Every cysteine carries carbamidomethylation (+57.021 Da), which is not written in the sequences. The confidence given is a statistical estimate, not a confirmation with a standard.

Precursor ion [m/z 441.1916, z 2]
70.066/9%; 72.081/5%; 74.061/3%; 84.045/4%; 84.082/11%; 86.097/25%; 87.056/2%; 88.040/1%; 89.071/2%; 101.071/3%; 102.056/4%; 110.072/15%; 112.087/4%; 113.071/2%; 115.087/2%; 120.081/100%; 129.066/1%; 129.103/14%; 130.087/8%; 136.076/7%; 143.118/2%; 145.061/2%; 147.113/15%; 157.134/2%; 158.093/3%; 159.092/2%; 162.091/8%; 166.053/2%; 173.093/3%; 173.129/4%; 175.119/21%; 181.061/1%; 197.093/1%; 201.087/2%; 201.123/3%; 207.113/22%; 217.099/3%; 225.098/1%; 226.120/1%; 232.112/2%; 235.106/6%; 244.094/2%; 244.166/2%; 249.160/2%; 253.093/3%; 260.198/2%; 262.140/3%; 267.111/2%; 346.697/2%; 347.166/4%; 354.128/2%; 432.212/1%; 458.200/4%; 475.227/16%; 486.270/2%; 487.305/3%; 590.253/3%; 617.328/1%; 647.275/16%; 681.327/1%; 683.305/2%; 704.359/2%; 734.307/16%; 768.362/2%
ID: FSGDQGDR
How sure: confident, 99%
Mods: none | Precursor mass error: +1.3 ppm | Backbone bonds with an ion: 6 of 7 | Source protein: Heat shock 70 kDa protein C (hsp-3, P27420) | Organism: Caenorhabditis elegans | Observed mass: 880.369 Da | Termini: one end was not made by the enzyme
Annotated peaks: 84.045 = Imm-Q-NH3; 88.040 = Imm-D; 101.071 = Imm-Q; 112.087 = Imm-R-NH3; 120.081 = Imm-F; 145.061 = int SG; 158.093 = y1-NH3+; 175.119 = y1+; 207.113 = a2+; 217.099 = b2-H2O+; 235.106 = b2+; 244.094 = int DQ; 347.166 = y3+; 458.200 = y4-NH3+; 475.227 = y4+; 590.253 = y5+; 647.275 = y6+; 734.307 = y7+

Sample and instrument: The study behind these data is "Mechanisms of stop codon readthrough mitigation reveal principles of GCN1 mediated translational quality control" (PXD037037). Organisms in this study: Caenorhabditis elegans and Homo sapiens. For digestion, trypsin was used. Instrument used: Q Exactive HF. Fragmentation used: HCD.